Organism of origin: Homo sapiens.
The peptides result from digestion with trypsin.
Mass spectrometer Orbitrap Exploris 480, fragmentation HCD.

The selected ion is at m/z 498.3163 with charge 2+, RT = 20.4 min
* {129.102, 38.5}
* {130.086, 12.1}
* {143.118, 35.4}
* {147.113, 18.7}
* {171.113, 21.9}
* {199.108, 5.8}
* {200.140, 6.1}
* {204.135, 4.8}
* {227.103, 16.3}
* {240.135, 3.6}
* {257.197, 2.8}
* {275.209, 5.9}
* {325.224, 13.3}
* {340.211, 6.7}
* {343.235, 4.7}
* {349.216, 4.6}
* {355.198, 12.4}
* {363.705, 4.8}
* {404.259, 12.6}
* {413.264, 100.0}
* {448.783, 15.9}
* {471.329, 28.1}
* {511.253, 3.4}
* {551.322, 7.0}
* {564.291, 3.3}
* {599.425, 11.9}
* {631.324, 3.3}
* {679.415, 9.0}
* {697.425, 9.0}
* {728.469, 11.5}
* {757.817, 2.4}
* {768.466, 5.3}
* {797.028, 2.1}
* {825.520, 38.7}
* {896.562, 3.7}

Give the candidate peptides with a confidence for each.
VAPEKPVKK (confidence 0.99)

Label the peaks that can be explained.
y(1)-H2O+	129.102
y(1)-NH3+	130.086
a(2)+	143.118
y(1)+	147.113
b(2)+	171.113
internal-PE-CO	199.108
internal-PE	227.103
y(2)-H2O+	257.197
y(2)+	275.209
internal-KPV	325.224
internal-PEK	355.198
y(7)-H2O++	404.259
y(7)++	413.264
y(8)++	448.783
y(4)+	471.329
internal-PEKPV	551.322
y(5)+	599.425
internal-PEKPVK	679.415
y(6)+	728.469
y(7)+	825.520
y(8)+	896.562